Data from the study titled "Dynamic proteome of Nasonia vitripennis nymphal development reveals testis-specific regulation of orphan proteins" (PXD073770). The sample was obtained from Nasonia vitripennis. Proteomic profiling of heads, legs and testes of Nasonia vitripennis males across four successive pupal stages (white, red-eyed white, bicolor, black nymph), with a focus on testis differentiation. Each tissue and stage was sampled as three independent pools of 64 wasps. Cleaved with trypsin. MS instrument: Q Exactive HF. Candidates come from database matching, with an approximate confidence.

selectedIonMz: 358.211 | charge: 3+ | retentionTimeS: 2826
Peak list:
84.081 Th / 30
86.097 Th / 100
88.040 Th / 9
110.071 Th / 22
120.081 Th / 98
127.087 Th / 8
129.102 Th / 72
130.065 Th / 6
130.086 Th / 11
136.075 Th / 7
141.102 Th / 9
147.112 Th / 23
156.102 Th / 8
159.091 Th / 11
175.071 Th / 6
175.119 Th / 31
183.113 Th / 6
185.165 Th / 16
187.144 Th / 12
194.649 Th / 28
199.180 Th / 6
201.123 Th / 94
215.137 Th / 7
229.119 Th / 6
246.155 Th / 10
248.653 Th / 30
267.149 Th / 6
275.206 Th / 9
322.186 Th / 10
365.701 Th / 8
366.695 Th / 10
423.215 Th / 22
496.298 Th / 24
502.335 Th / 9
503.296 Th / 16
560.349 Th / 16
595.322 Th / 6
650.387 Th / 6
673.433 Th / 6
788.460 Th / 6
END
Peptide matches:
- FKFFDIKK	tentative, 50%
- FKFFDLKK	tentative, 50%
Leucine and isoleucine cannot be told apart here.
Assignments, assuming the first: immonium K-NH3 84.081, immonium L/I 86.097, immonium D 88.040, immonium F 120.081, y1-H2O+ 129.102, y1-NH3+ 130.086, y1+ 147.112, y3++ 194.649, y2+ 275.206, y5+ 650.387